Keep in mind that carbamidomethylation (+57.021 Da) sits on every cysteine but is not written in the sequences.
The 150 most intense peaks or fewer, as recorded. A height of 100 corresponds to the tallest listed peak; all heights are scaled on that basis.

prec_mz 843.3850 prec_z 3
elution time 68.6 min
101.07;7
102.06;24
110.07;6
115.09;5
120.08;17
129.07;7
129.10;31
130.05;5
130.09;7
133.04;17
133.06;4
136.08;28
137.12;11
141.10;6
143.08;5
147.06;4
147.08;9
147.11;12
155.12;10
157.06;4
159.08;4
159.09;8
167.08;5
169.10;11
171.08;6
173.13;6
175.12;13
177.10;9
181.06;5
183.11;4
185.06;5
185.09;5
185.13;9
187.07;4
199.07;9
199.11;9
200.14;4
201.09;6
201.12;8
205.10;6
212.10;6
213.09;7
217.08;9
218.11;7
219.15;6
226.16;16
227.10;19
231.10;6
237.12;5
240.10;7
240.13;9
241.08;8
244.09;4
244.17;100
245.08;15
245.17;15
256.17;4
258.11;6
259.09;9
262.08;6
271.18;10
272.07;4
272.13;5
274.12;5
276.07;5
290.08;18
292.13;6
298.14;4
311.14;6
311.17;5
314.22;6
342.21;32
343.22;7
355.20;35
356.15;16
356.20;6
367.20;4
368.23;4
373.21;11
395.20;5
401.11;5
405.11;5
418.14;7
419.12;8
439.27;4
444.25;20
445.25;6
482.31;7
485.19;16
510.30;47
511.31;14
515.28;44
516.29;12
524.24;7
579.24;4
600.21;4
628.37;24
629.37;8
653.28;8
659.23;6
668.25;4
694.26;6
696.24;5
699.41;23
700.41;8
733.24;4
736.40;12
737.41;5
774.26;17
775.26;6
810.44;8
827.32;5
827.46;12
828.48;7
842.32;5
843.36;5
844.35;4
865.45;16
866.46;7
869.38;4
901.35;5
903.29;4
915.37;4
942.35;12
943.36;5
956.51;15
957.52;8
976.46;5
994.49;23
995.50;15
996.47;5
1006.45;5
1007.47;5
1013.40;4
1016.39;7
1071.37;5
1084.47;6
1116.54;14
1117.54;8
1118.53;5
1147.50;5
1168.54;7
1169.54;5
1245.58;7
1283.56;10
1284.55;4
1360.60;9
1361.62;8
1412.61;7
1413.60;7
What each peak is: y1 +K 147.11 | y2 +P 244.17 | y3 +E 373.21 | y4 +A 444.25 | y5 +A 515.28 | y6 +L 628.37 | y7 +A 699.41 | y8 +Q 827.46 | y9 +E 956.51 | y10 +C 1116.54 | y11 +E 1245.58 | y12 +D 1360.60 | b11 1168.54 | b12 +D 1283.56 | b13 +E 1412.61 | b16 2+ +CEQ 915.37 | y1-H2O 129.10 | y1-NH3 130.09 | y2-H2O 226.16 | y3-H2O 355.20 | y8-NH3 810.44 | int AAP 240.13 | int ALA 256.17 | int AAE 272.13 | int APE 298.14 | int AAAP 311.17 | int PEE 356.15 | int PAPE 395.20 | int DEC 405.11 | int PEEE 485.19 | int PAPEE 524.24 | int PAPEEE 653.28 | Imm-Q 101.07 | Imm-E 102.06 | Imm-C(cam) 133.04 | y2 13C 245.17 | y3-H2O 13C 356.20 | y4 13C 445.25 | y5 13C 516.29 | y6 13C 629.37 | y7 13C 700.41 | y9 13C 957.52 | y10 13C 1117.54 | y10 13C2 1118.53 | b11 13C 1169.54 | b12 13C 1284.55
Peptide call: [Carbamyl]-KAAAPAPEEEMDECEQALAAEPK
How sure: probable, 95%
Alternative assignments: none in contention
Mods: carbamylation on the N-terminus
Monoisotopic mass: 2527.1207 Da
Precursor mass error: +4.9 ppm
Intensity explained: 43%
Backbone bonds with an ion: 12 of 22
Protein match: Elongation factor 1-gamma (EEF1G, P26641)
Organism: Homo sapiens
Residues whose order the peaks leave open: K1-M11

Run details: Biological source: Homo sapiens. Sample details: material: breast tumour tissue (FFPE) spiked with super-SILAC mix. The sample was digested using trypsin. Fragmentation: HCD.